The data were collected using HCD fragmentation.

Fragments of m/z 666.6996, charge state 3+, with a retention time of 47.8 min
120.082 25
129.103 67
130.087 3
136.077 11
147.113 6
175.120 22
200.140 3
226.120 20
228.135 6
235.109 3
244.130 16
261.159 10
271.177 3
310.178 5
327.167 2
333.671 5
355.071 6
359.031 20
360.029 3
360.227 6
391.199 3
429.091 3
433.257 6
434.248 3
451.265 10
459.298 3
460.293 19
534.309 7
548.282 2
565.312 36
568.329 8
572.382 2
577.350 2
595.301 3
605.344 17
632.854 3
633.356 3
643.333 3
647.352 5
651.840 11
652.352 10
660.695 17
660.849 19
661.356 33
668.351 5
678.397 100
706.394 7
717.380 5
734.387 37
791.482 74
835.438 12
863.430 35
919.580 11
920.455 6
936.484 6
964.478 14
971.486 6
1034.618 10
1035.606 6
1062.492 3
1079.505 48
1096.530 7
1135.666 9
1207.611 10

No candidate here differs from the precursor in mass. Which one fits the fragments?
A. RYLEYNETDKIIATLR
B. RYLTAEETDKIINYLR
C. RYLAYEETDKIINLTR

Best fit: B
Compare the matched b and y ions: 3 for A, 21 for B and 2 for C.

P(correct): 0.99
Assignments:
ion	m/z
y1	175.120
y3	451.265
y4	565.312
y5	678.397
y6	791.482
y7	919.580
y7 2+	460.293
y8	1034.618
y9	1135.666
y9 2+	568.329
y10 2+	632.854
b3	433.257
b4	534.309
b5	605.344
b6	734.387
b7	863.430
b8	964.478
b9	1079.505
b10	1207.611
b11 2+	660.849
b12 2+	717.380
y2-NH3	271.177
y3-NH3	434.248
y4-NH3	548.282
b9-NH3	1062.492
b10-H2O 2+	595.301
b11-H2O 2+	651.840
a5	577.350
a6	706.394
a7	835.438
a8	936.484
parent-H2O 3+	660.695
IN-CO internal	200.140
IN internal	228.135
DK internal	244.130
INY internal	391.199
imm. Y	136.077
y10 2+ isotope	633.356